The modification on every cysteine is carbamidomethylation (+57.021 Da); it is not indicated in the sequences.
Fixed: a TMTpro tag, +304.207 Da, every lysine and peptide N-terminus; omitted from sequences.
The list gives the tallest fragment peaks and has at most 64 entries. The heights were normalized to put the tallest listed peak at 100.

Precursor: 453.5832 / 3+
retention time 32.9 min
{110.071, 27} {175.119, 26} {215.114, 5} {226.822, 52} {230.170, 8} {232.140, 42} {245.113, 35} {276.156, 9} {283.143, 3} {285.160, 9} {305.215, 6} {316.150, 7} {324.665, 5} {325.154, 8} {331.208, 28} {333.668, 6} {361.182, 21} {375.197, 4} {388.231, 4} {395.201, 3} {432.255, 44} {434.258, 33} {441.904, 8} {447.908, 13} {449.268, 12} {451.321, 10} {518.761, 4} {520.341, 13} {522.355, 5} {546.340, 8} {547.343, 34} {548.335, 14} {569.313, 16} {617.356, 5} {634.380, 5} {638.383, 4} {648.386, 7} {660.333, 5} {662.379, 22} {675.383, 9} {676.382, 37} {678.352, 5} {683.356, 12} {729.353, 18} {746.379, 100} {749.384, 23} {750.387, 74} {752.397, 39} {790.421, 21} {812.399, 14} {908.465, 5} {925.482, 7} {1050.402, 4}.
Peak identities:
- imm H, 110.07
- y1, 175.12
- y5-H2O 2+, 276.16
- y5 2+, 285.16
- whole tag, 305.22
- y3, 331.21
- y6-NH3 2+, 333.67
- int. HTGV, 395.20
- y4, 432.26
- b1, 434.26
- p-NH3 3+, 447.91
- b2, 547.34
- y5, 569.31
- a3, 648.39
- b3, 676.38
- y6, 683.36
- b4, 790.42
- y7, 812.40
- y8, 925.48
Best hit: ELENHTGVR
Chance of being right: 95%
Molecular formula: C51[13C]7H96N16[15N]2O19
Monoisotopic mass: 1357.7275 Da
Bond coverage: 7 of 8
Neutral mass: 1357.728 Da

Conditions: Peptides were generated by digestion with trypsin. Acquired on Orbitrap Fusion Lumos.